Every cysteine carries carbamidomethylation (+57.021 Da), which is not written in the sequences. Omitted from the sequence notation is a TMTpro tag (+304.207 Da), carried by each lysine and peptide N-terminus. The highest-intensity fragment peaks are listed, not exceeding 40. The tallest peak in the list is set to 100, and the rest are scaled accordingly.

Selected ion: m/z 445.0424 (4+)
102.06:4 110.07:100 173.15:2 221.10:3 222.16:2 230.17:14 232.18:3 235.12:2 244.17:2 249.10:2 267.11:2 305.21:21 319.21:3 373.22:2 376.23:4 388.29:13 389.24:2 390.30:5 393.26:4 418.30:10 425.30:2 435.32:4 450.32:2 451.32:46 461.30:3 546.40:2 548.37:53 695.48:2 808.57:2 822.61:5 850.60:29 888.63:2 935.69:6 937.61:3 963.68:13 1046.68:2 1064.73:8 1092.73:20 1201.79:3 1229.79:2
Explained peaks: 451.32 is y1 +K; 548.37 is y2 +P; 418.30 is b1 +L; 850.60 is b2 +K; 963.68 is b3 +L; 1092.73 is b4 +E; 1229.79 is b5 +H; 390.30 is a1; 822.61 is a2; 935.69 is a3; 1064.73 is a4; 1201.79 is a5; 235.12 is internal HP; 249.10 is internal EH-H2O; 267.11 is internal EH; 102.06 is imm(E); 110.07 is imm(H); 305.21 is tag ion
Best hit: LKLEHPK, probability 99%
Elemental formula: C64[13C]21H144N14[15N]6O19
Error: -2.2 ppm
Backbone bonds with an ion: 6 of 6
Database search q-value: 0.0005
Observed mass: 1776.140 Da
Order not fixed by the main ion series: none

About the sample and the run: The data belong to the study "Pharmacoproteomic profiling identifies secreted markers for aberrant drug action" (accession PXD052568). Species of origin: Homo sapiens. The sample: strain: HepaRG. Protein cleavage by trypsin.